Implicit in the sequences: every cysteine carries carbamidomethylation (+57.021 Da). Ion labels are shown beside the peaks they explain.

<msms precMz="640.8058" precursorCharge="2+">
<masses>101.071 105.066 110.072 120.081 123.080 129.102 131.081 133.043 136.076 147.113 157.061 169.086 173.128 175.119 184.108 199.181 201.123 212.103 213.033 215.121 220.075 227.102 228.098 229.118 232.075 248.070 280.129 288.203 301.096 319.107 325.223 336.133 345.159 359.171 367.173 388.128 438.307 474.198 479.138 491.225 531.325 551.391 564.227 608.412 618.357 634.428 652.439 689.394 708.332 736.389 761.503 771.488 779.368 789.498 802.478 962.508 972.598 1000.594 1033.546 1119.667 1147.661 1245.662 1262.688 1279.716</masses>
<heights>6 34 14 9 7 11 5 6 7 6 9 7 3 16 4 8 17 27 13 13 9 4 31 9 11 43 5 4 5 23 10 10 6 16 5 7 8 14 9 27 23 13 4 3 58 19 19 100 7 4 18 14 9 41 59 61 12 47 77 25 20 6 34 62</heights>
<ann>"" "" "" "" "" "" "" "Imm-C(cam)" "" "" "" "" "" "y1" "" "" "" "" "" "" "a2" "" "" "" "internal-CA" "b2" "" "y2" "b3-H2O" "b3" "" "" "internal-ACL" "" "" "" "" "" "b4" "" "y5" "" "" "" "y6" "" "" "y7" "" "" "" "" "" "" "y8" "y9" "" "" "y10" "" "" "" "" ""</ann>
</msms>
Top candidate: SCACLASGSVLR
Estimated confidence: confident
Modified residues: only the fixed ones | Mass error: -3.3 ppm | Intensity explained: 42% | Bond coverage: 8 of 11 | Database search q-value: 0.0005 | Protein match: Protein deacetylase HDAC6 (HDAC6, Q9UBN7) | Residues: 182-193 | Measured neutral mass: 1279.597 Da | Specificity: one end was not made by the enzyme

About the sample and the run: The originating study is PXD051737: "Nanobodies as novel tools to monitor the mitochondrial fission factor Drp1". The analysed material came from Homo sapiens. Recorded for this sample: strain: U2OS; material: cell lysate pull-down (bound fraction); extract: nanotrap immunoprecipitation. Cleaved with trypsin. These spectra were measured on Q Exactive HF. Fragments with a clear isotope pattern were recalculated as singly charged ions.